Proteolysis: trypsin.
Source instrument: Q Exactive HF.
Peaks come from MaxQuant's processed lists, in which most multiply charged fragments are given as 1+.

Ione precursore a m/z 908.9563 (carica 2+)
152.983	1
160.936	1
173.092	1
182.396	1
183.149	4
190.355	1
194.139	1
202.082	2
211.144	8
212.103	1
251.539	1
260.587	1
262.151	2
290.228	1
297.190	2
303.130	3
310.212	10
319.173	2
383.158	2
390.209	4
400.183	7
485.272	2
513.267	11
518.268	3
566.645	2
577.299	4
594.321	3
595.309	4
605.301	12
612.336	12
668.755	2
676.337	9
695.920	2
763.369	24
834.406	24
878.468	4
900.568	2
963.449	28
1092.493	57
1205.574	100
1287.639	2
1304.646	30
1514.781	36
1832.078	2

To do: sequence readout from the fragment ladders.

The precursor is at m/z 908.9563, its charge is 2+, and its neutral mass is 1815.898 Da.

In the y series, reading runs from the C-terminus and begins at water plus a proton (19.018):
y2 262.151: +243.133 = a gap (could be D + K, or R + S, in either order)
y3 319.173: +57.022 = G
y4 390.209: +71.036 = A
y5 518.268: +128.059 = Q
y6 605.301: +87.033 = S
y7 676.337: +71.036 = A
y8 763.369: +87.032 = S
y9 834.406: +71.037 = A
y10 963.449: +129.043 = E
y11 1092.493: +129.044 = E
y12 1205.574: +113.081 = L/I
y13 1304.646: +99.072 = V
y15 1514.781: +210.135 = a gap (could be L/I + P, in either order)
Remaining mass between the last y ion and MH+: 302.12 = residues left unassigned

Beginning at a proton (1.007), read the b ions from the N-terminus:
b? 303.130: +302.123 = residues left unassigned
b? 400.183: +97.053 = P
b? 513.267: +113.084 = L/I
b? 612.336: +99.069 = V

Partial sequence: <302.123>PLVLEEASASQAG<243.133>. Each L may be isoleucine.

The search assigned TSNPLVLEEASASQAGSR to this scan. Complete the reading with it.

302.123 = TSN (calculated 302.123)
243.133 = SR (calculated 243.133)
Peptide mass: 1815.896 Da (calculated).

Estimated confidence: almost certain
Peak labels:
PL-CO internal: 183.149
SN internal: 202.082
PL internal: 211.144
NP internal: 212.103
y(2): 262.151
b(3): 303.130
PLV internal: 310.212
y(3): 319.173
b(4)-NH3: 383.158
y(4): 390.209
b(4): 400.183
a(5): 485.272
b(5): 513.267
y(5): 518.268
b(6)-H2O: 594.321
b(6)-NH3: 595.309
y(6): 605.301
b(6): 612.336
y(7): 676.337
y(8): 763.369
y(9): 834.406
y(10): 963.449
y(11): 1092.493
y(12): 1205.574
y(13): 1304.646
y(15): 1514.781